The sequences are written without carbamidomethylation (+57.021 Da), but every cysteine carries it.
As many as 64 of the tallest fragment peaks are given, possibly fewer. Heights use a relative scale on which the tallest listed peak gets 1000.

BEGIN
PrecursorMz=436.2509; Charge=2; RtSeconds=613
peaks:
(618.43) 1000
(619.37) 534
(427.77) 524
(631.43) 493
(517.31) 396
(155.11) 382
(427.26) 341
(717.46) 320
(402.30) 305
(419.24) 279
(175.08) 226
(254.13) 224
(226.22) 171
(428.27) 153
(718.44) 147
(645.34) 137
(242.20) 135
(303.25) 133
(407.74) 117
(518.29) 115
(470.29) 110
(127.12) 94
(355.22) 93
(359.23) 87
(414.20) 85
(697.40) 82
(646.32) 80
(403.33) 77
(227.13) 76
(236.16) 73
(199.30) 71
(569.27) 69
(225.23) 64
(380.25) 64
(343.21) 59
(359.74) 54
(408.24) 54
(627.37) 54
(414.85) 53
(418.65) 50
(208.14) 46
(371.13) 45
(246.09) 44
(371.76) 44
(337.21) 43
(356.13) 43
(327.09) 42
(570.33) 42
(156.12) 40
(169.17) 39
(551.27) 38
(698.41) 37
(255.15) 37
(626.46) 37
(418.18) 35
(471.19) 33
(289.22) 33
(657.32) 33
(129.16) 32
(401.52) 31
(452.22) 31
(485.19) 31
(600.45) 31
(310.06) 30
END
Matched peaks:
- y1, 175.08
- y2, 303.25
- y3, 402.30
- y4, 517.31
- y5, 618.43
- y6, 717.46
- y6++, 359.23
- y7++, 407.74
- b2, 155.11
- b3, 254.13
- b4, 355.22
- b5, 470.29
- b6, 569.27
- b7, 697.40
- y5-H2O, 600.45
- b3-H2O, 236.16
- b4-H2O, 337.21
- b5-H2O, 452.22
- b6-H2O, 551.27
- a2, 127.12
- a3, 226.22
- p-H2O++, 427.26
- y3 M+1, 403.33
- b5 M+1, 471.19
- y4 M+1, 518.29
- y5 M+1, 619.37
- b7 M+1, 698.41
- y6 M+1, 718.44
Call: GPVTDVKR
P(correct): 0.99
Monoisotopic mass: 870.4923 Da; Source protein: ATP synthase subunit alpha (AB1Y20_004605, A0AB34IZR1); Residues: 189-196; Organism: Prymnesium parvum; Order not shown by the fragments: none

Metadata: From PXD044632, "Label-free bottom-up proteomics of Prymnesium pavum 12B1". Material from Prymnesium parvum was analysed. Experimental condition: strain: 12B1; material: lyophilized cell pellet; extract: tryptic peptides (urea/SDS lysate). The sample was digested using trypsin. The instrument was Orbitrap Fusion, and the fragmentation method was CID. Fragments were measured at unit resolution, so match them within 0.5 m/z.